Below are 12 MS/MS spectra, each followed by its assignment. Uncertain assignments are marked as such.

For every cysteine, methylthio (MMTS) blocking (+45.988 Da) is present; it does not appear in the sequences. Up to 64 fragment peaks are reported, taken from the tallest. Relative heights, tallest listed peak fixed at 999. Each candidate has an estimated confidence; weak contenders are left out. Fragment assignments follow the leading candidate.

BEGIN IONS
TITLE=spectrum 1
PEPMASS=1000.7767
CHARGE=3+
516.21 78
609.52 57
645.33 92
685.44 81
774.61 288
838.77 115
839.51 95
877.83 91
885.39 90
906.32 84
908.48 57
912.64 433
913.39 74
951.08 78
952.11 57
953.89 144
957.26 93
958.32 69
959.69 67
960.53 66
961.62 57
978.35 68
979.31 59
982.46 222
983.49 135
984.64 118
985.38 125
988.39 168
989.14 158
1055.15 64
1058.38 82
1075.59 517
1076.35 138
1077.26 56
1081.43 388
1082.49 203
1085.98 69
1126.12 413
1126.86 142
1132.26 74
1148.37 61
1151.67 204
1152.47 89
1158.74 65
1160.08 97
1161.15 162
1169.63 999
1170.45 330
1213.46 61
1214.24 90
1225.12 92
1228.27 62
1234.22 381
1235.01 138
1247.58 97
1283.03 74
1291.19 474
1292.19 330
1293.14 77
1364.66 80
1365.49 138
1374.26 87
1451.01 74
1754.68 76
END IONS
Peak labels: no ion series assigned
Top candidate: not identified

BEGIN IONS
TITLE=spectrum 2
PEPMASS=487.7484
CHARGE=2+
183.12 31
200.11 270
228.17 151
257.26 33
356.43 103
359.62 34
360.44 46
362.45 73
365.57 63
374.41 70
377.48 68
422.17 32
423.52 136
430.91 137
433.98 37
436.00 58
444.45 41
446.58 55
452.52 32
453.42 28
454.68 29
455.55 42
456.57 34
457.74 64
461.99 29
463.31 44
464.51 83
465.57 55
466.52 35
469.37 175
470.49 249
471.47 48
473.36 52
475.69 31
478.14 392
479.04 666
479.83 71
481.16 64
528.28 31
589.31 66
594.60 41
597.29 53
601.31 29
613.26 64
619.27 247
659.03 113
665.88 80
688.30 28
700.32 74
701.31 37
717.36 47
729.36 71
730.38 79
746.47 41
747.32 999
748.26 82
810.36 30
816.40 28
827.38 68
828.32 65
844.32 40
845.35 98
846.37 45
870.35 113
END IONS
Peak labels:
a2	200.11
b2	228.17
y2-H2O	257.26
b3	356.43
y7^2	430.91
parent-H2O^2	479.04
y5-H2O	601.31
b5	613.26
y5	619.27
b6	700.32
b6 13C	701.31
y6-H2O	729.36
y6-NH3	730.38
y6	747.32
y6 13C	748.26
b7-H2O	810.36
Top candidate: NIQQESQK - fairly high, 90%
Bond coverage: 5 of 7 | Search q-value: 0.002 | Protein: Spectrin beta chain (BEMITA_LOCUS6349, A0A9P0F436) | Species: Bemisia tabaci

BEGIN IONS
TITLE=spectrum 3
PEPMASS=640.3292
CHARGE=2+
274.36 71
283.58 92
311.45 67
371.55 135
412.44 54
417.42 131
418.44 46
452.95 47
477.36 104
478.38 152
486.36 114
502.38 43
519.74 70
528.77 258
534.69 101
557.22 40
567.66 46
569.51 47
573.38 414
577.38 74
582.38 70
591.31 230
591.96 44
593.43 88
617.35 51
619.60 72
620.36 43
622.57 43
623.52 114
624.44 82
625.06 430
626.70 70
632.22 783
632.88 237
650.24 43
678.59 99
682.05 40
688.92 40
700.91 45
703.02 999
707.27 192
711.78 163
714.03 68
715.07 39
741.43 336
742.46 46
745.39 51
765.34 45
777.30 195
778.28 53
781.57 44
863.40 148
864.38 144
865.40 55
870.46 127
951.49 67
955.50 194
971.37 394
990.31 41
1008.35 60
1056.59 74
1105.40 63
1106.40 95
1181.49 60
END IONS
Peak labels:
y5	577.38
parent-NH3^2	632.22
b7	703.02
y7	777.30
y7 13C	778.28
y9	951.49
y10-H2O	990.31
y10	1008.35
Top candidate: DRGSSVTTTDLK - medium, 80%

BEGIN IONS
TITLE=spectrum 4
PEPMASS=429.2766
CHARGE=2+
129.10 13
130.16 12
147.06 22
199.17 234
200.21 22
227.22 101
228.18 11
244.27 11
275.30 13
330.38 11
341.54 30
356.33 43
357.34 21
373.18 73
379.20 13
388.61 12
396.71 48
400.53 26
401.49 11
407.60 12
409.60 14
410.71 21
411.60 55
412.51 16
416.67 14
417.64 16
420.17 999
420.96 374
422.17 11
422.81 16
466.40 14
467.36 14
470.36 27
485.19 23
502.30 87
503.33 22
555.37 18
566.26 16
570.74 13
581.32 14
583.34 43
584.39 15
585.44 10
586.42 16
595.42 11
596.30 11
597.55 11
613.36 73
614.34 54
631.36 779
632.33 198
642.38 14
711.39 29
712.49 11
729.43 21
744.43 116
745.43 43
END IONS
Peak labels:
y1	147.06
a2	199.17
b2	227.22
parent-H2O^2	420.17
b4	470.36
y4	502.30
y4 13C	503.33
b5	583.34
b5 13C	584.39
y5-H2O	613.36
y5	631.36
y5 13C	632.33
b6	711.39
b6 13C	712.49
y6	744.43
y6 13C	745.43
Top candidate: IIENLKK - fairly high, 90%
Bond coverage: 6 of 6 | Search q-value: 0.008

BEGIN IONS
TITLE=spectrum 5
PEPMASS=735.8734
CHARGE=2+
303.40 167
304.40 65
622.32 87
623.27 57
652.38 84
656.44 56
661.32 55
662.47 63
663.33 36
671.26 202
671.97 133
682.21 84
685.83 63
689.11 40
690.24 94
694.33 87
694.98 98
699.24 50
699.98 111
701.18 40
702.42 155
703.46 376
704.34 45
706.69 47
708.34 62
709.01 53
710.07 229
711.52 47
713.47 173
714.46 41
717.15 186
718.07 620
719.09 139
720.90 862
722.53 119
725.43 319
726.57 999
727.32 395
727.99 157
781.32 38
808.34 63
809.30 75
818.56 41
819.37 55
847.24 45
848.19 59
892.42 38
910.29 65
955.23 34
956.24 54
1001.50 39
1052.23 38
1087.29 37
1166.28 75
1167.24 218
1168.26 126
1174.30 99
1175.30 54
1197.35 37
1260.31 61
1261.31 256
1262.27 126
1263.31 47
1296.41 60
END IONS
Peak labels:
y5	652.38
y10^2	671.26
b5	690.24
parent-H2O^2	726.57
y6	781.32
b6	819.37
y7-H2O	892.42
y7	910.29
Top candidate: EKFREEQSVYR - low, 55%

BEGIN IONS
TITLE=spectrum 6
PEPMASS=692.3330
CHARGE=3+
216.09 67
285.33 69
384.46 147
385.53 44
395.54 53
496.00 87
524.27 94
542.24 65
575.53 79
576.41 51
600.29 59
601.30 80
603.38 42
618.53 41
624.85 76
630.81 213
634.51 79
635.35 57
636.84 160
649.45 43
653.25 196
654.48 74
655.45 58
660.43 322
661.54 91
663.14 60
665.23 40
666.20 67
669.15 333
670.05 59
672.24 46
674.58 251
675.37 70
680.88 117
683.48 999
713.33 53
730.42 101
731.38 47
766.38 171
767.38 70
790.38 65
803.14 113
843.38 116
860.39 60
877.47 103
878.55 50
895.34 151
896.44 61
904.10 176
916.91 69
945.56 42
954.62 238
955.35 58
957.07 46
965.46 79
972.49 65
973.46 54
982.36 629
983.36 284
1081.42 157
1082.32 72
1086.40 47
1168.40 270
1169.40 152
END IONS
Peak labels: no ion series assigned
Top candidate: no reliable match

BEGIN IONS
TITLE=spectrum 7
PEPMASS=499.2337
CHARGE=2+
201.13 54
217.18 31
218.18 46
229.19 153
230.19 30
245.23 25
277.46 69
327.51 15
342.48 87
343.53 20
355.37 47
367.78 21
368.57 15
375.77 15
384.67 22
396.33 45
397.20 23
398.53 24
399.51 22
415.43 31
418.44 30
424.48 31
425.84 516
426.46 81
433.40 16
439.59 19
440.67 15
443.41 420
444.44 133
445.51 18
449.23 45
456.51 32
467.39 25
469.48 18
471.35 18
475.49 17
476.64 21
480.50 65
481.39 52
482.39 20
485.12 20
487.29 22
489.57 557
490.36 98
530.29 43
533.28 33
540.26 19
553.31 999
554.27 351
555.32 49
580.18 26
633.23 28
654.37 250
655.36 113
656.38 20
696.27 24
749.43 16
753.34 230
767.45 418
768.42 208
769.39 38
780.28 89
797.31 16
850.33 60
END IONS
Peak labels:
a2	217.18
y2	218.18
b2	245.23
y8^2	425.84
y5	533.28
b5	580.18
b6-H2O	633.23
y6	696.27
y7	753.34
b7	780.28
y8	850.33
Top candidate: FPGYDAEAK - medium, 80%

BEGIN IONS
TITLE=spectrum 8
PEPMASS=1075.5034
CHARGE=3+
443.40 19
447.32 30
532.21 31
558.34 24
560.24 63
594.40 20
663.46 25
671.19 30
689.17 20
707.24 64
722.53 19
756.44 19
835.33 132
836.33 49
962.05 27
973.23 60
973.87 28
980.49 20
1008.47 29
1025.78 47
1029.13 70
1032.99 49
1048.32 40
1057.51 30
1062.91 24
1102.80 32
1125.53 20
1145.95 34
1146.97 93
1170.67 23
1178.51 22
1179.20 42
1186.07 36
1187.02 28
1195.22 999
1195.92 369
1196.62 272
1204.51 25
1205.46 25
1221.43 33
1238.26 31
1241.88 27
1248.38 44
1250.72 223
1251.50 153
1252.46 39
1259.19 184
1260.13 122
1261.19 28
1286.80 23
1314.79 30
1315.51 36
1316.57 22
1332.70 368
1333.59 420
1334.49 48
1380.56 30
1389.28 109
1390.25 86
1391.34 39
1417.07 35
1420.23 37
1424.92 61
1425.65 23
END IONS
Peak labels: no ion series assigned
Top candidate: unassigned

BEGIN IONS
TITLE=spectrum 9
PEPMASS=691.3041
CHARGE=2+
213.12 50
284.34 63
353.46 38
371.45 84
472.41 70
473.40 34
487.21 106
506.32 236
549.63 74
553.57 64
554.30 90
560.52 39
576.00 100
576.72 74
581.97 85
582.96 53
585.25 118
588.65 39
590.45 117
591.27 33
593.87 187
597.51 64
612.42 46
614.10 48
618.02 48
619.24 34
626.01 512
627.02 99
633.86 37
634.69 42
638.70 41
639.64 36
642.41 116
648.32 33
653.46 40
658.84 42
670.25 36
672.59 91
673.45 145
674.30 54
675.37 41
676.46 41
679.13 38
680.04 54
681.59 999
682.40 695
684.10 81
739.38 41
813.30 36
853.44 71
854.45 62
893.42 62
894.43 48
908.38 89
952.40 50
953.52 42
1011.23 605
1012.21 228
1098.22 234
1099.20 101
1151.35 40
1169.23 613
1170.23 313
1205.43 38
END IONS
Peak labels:
b2	213.12
y9^2	506.32
y10^2	549.63
y11^2	585.25
y5	627.02
y12^2	634.69
a7	670.25
y6	684.10
y9	1011.23
y9 13C	1012.21
y10	1098.22
y10 13C	1099.20
y11-H2O	1151.35
y11	1169.23
y11 13C	1170.23
Top candidate: IVASPTEGCDESK - fairly high, 90%
Bond coverage: 6 of 12 | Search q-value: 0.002 | Protein: Small ribosomal subunit protein uS5m (BEMITA_LOCUS13932, A0A9P0F9Q2) | Species: Bemisia tabaci

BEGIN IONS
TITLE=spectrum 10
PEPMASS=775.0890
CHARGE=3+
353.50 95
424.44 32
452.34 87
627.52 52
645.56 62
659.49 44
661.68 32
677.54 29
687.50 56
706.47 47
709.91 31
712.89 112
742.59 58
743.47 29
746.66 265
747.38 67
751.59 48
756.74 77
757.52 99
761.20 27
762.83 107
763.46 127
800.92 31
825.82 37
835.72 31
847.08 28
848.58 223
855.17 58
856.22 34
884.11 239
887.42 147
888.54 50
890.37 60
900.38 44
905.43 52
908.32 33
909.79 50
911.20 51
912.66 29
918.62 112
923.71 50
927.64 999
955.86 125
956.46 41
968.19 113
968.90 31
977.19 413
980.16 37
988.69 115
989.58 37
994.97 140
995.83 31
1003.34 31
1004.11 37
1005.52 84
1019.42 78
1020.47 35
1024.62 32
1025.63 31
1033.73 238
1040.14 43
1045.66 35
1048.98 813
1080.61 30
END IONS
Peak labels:
b4-H2O or y12^3	452.34
y12^2	677.54
y6	687.50
y14^2	762.83
y16^2	848.58
y17^2	884.11
y8	887.42
y8 13C	888.54
y18-H2O^2	918.62
y18^2	927.64
y19-H2O^2	968.19
y19^2	977.19
y9	988.69
y9 13C	989.58
y20^2	1033.73
b20^2	1045.66
Top candidate: EQIVSAGDIGHDLTTVNLLLSK - high, 99%
Bond coverage: 11 of 21 | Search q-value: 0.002 | Protein: Spectrin beta chain (BEMITA_LOCUS6349, A0A9P0F436) | Species: Bemisia tabaci

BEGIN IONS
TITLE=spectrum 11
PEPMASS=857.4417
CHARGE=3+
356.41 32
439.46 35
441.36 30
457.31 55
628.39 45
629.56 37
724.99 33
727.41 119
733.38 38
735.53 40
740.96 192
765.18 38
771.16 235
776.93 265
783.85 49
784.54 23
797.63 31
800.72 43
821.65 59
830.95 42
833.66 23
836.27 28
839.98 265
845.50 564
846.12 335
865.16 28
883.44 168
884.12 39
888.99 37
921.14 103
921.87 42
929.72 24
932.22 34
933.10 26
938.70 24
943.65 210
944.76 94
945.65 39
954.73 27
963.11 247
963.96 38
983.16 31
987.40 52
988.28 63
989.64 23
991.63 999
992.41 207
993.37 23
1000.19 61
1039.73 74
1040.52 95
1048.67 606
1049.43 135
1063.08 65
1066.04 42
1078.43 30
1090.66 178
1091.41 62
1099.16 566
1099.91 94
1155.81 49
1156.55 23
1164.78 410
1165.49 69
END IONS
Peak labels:
b4-H2O	457.31
y21^3	776.93
y15^2	865.16
y17^2	963.11
y18^2	991.63
y19^2	1048.67
y20^2	1099.16
y21^2	1164.78
Top candidate: EIMTNGPVEAALTVYEDLVSYKK - fairly high, 90%
Bond coverage: 6 of 22 | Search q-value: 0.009 | Protein: Peptidase C1A papain C-terminal domain-containing protein (BEMITA_LOCUS5448, A0A9P0F049) | Species: Bemisia tabaci

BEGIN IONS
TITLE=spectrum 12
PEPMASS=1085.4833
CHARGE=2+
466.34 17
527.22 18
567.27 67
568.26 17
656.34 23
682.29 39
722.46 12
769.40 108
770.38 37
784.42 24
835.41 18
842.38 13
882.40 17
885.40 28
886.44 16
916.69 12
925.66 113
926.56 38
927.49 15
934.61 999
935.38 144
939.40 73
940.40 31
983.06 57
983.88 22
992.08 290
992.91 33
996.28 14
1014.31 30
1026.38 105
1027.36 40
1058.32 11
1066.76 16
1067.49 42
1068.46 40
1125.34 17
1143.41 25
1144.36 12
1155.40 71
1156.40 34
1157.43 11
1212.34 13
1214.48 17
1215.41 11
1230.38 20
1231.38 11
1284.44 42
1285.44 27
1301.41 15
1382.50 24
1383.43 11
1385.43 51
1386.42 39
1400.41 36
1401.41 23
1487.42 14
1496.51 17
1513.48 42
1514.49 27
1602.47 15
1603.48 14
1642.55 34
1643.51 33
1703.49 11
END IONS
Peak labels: no ion series assigned
Top candidate: unknown

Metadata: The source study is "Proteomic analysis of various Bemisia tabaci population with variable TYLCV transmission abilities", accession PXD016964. Sample organism: Bemisia tabaci. Sample details: material: whole adult insects; medium: cotton seedlings. Protease for the digest: trypsin. Spectra were acquired on LTQ Orbitrap Velos. Fragment m/z values are accurate only to about 0.5.